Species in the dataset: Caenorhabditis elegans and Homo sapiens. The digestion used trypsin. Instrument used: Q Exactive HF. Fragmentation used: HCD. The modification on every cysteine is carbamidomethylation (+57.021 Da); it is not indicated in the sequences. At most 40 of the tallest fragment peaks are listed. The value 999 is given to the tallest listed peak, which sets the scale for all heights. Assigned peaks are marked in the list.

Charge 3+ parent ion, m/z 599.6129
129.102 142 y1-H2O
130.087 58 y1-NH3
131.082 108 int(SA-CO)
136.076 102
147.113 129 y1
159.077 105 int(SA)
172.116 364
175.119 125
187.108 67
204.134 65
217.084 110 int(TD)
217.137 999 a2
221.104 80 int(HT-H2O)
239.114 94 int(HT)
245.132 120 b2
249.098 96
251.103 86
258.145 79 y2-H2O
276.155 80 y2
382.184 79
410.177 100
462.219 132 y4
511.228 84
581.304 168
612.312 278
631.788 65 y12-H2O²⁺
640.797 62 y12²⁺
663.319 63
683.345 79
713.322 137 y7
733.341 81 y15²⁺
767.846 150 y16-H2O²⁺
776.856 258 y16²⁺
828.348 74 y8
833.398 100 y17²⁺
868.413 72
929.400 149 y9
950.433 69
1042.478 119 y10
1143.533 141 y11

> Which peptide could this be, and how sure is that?
#1 MLSAGGHTLTDGGHGEEK | 0.99